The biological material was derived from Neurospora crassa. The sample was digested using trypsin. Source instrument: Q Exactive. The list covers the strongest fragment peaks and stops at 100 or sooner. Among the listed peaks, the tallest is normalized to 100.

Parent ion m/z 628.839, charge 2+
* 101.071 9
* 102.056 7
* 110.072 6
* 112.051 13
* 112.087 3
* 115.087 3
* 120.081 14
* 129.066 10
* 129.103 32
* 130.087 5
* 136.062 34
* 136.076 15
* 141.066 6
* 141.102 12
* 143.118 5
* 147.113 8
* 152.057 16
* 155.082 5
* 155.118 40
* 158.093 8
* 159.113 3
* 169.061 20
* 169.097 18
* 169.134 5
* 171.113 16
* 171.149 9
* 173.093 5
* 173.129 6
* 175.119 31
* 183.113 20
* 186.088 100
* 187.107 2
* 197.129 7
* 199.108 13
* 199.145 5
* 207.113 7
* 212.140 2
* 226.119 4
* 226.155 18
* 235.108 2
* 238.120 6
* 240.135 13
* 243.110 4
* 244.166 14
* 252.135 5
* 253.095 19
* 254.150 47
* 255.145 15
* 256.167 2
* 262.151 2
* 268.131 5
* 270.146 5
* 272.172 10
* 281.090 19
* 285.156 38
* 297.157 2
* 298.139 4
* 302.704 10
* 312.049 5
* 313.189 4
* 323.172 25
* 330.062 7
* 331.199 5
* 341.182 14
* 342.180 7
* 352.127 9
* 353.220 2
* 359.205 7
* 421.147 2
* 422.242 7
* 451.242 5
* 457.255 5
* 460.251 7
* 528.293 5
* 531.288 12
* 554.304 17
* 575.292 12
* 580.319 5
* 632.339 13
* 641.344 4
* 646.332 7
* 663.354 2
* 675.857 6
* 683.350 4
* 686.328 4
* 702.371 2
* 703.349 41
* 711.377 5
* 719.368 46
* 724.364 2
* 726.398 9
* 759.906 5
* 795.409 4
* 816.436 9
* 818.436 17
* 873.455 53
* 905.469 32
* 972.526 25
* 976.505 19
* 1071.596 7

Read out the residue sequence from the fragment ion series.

A precursor at m/z 628.839 with charge 2+ means a neutral mass of 1255.663 Da.

Start at 19.018 (water plus a proton) and follow the y series from the C-terminus:
y1 175.119: +156.101 = R
y2 262.151: +87.032 = S
y(n) 575.292: +313.141 = residues not identified by this step
y(n) 646.332: +71.040 = A
y(n) 703.349: +57.017 = G
y(n) 816.436: +113.087 = L/I
y(n) 873.455: +57.019 = G
y(n) 972.526: +99.071 = V
y(n) 1071.596: +99.070 = V
Whole peptide (MH+) minus the last y ion: 185.07 = a gap, perhaps A + N, or G + Q

Take a proton (1.007) as the start and read the b series from the N-terminus:
b2 186.088: +185.081 = a gap, perhaps A + N, or G + Q
b3 285.156: +99.068 = V

These steps get as far as (185.081 Da)VVGLGA(313.141 Da)SR, leaving the gaps open. L stands for leucine or isoleucine, which have the same mass.

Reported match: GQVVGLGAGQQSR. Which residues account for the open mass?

GQ accounts for the 185.081 gap (calc. 185.080).
GQQ accounts for the 313.141 gap (calc. 313.139).
Calculated mass 1255.663 Da; observed 1255.663 Da.

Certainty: 0.99
Interpreted peaks: 101.071 -> Q immonium | 112.087 -> R-NH3 immonium | 158.093 -> a2 | 169.061 -> b2-NH3 | 175.119 -> y1 | 186.088 -> b2 | 256.167 -> int. VVG | 262.151 -> y2 | 268.131 -> b3-NH3 | 285.156 -> b3 | 575.292 -> y5 | 646.332 -> y6 | 686.328 -> y7-NH3 | 703.349 -> y7 | 816.436 -> y8 | 873.455 -> y9 | 972.526 -> y10 | 1071.596 -> y11